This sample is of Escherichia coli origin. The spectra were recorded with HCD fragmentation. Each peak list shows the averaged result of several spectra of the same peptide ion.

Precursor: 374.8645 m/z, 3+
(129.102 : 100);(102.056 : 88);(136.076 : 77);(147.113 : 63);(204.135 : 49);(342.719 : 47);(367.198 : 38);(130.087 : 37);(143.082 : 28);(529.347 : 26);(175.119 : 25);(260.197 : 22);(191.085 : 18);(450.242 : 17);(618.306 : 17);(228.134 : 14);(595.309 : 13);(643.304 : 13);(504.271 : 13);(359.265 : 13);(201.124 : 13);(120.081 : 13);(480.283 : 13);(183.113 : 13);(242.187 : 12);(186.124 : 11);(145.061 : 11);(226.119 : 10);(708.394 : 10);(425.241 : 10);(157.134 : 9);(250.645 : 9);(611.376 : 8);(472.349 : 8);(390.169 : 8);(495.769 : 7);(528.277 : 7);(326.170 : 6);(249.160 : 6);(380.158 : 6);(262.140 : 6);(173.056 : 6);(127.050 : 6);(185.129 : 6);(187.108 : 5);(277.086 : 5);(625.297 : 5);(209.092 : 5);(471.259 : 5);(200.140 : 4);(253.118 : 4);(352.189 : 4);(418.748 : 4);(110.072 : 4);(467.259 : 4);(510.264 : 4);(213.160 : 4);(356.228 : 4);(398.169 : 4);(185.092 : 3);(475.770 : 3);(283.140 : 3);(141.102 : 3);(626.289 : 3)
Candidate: DGNKLDLYGK
Confidence in the match: low, 60%
Also possible: N(+0.98)GNKLDLYGK - very low, 30%
Identified fragments for the first candidate: 147.113 = y1 | 204.135 = y2 | 367.198 = y3 | 480.283 = y4 | 595.309 = y5 | 708.394 = y6 | 418.748 = y7++ | 475.770 = y8++ | 173.056 = b2 | 528.277 = b5 | 643.304 = b6 | 129.102 = y1-H2O | 130.087 = y1-NH3 | 186.124 = y2-H2O | 187.108 = y2-NH3 | 467.259 = y8-NH3++ | 495.769 = y9-NH3++ | 398.169 = b4-NH3 | 510.264 = b5-H2O | 625.297 = b6-H2O | 145.061 = a2 | 356.228 = internal NKL | 471.259 = internal NKLD | 136.076 = Y immonium